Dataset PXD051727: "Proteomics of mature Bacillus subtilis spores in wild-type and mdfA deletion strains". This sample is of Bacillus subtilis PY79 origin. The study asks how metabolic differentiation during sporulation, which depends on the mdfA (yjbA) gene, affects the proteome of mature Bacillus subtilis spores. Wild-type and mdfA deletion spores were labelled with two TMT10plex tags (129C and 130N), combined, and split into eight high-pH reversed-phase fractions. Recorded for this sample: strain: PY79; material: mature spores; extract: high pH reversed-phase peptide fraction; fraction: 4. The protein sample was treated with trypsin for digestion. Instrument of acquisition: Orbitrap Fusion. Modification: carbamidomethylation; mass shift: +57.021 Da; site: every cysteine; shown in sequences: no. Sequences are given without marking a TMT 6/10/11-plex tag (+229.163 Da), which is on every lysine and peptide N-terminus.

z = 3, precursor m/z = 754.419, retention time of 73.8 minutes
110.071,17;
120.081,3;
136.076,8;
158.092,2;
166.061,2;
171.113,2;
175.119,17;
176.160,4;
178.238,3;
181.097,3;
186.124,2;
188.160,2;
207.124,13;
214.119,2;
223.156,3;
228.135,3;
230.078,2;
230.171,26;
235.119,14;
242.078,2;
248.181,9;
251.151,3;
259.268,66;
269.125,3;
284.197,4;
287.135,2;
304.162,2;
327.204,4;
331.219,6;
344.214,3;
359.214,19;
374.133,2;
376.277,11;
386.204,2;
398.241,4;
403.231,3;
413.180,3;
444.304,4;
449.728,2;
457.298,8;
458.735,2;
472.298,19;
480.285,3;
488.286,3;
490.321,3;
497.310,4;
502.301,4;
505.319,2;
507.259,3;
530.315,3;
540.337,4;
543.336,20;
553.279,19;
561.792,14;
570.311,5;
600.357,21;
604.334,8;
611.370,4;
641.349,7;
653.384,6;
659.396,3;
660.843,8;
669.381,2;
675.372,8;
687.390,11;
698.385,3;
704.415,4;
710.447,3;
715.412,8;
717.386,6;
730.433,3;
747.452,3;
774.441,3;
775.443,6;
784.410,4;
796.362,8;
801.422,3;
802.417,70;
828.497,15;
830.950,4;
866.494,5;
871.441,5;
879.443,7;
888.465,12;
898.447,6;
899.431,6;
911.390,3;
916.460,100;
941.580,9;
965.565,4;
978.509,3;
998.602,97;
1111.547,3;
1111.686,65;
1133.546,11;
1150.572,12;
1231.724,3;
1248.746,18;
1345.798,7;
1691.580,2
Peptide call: EIAGSDNPHLGLLNVVVER
Confidence: 99%
Chemical formula: C96[13C]4H166N27[15N]O31 | Theoretical neutral mass: 2260.2378 Da | Intensity explained: 71% | Cleavages seen: 18 of 18 | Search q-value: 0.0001 | Protein: Pyridoxal 5'-phosphate synthase subunit PdxT (pdxT, P37528) | Species: Bacillus subtilis | Observed mass: 2260.235 Da
Peak annotations:
175.12: y1
304.16: y2
403.23: y3
502.30: y4
715.41: y6
828.50: y7
941.58: y8
998.60: y9
1111.69: y10
1248.75: y11
1345.80: y12
359.21: b1
472.30: b2
543.34: b3
600.36: b4
687.39: b5
802.42: b6
916.46: b7
1150.57: b9
660.84: b11^2
717.39: b12^2
830.95: b14^2
158.09: y1-NH3
287.14: y2-NH3
386.20: y3-NH3
698.39: y6-NH3
1231.72: y11-NH3
669.38: b5-H2O
784.41: b6-H2O
898.45: b7-H2O
899.43: b7-NH3
1133.55: b9-NH3
331.22: a1
444.30: a2
659.40: a5
888.47: a7
171.11: internal LG
186.12: internal NV-CO
207.12: internal PH-CO
214.12: internal NV
223.16: internal HL-CO
228.14: internal LN
230.08: internal DN
235.12: internal PH
251.15: internal HL
284.20: internal LGL
327.20: internal LNV
374.13: internal GSDN
398.24: internal GLLN
110.07: imm(H)
230.17: cleaved tag